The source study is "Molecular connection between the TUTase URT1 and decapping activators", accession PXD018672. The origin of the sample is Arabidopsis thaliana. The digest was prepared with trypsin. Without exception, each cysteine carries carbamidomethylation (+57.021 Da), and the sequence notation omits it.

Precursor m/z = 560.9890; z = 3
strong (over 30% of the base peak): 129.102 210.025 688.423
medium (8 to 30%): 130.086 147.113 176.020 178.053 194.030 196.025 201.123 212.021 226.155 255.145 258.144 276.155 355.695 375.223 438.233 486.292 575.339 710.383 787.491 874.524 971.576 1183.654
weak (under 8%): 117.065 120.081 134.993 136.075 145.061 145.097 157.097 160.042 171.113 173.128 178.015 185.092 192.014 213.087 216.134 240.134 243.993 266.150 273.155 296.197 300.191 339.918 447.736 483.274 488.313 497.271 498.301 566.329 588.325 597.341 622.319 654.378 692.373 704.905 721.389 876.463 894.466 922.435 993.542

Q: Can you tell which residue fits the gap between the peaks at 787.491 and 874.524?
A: The residue mass of serine (S) is 87.032, which matches the gap of 87.033.

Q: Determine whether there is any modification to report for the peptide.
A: None.

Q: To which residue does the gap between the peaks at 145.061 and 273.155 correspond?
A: The difference is 128.094, which corresponds to lysine (K), residue mass 128.095.

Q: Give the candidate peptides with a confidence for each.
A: GSKPKPDPSVLSIVEK, 99%

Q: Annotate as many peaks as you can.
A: y1-H2O at 129.102 | y6 at 688.423 | y5 at 575.339 | KP internal at 226.155 | y9 at 971.576 | b7 2+ at 355.695 | b7 at 710.383 | y1 at 147.113 | y2 at 276.155 | y11 at 1183.654 | y7 at 787.491 | y3 at 375.223 | PKPD internal at 438.233 | y2-H2O at 258.144 | y9 2+ at 486.292 | y8 at 874.524 | y1-NH3 at 130.086 | b3-H2O at 255.145 | LS internal at 201.123 | SK internal at 216.134 | PD internal at 213.087 | PS internal at 185.092 | LS-CO internal at 173.128 | b9 2+ at 447.736 | b9 at 894.466 | b10 at 993.542 | y13 2+ at 704.905 | b2 at 145.061 | b10 2+ at 497.271 | b9-H2O at 876.463 | b12-H2O 2+ at 588.325 | b7-H2O at 692.373 | PKPDPS internal at 622.319 | PS-CO internal at 157.097 | b5 at 498.301 | SVL internal at 300.191 | b3 at 273.155 | a2 at 117.065

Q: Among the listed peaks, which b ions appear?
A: b2, b3, b5, b7, b9 and b10.